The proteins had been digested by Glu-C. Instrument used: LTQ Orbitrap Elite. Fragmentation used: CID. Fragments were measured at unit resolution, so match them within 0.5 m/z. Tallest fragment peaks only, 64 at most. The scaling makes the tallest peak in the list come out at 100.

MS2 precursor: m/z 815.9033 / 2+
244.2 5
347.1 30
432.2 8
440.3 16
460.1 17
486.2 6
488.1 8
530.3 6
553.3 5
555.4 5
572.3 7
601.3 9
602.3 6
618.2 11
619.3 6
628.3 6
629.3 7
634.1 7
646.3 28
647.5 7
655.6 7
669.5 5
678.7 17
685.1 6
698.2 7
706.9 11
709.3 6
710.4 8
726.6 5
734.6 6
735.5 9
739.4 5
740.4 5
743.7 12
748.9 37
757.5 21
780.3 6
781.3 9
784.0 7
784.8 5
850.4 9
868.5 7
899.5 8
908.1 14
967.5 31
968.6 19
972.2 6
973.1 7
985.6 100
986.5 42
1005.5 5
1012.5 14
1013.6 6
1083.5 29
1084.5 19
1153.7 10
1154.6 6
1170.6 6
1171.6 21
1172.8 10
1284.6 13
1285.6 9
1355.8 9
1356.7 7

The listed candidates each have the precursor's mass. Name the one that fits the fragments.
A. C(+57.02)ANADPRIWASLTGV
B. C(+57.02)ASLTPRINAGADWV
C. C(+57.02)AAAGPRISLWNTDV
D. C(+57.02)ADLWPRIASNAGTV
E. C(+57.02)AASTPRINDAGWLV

D, peptide C(+57.02)ADLWPRIASNAGTV. Looking at matched b and y ions, we get 7 for A, 7 for B, 5 for C, 17 for D and 3 for E.

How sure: confident, 99%
Peaks accounted for: 985.6 (y(10)), 1171.6 (y(11)), 1284.6 (y(12)), 347.1 (b(3)), 460.1 (b(4)), 646.3 (b(5)), 899.5 (b(7)), 1012.5 (b(8)), 1083.5 (b(9)), 1170.6 (b(10)), 706.9 (b(13)^2+), 757.5 (b(14)^2+), 530.3 (y(6)-H2O), 601.3 (y(7)-H2O), 967.5 (y(10)-H2O), 628.3 (b(5)-H2O), 432.2 (a(4)), 618.2 (a(5)), 647.5 (b(5) iso1), 968.6 (y(10)-H2O iso1), 986.5 (y(10) iso1), 1013.6 (b(8) iso1), 1084.5 (b(9) iso1), 1172.8 (y(11) iso1), 1285.6 (y(12) iso1)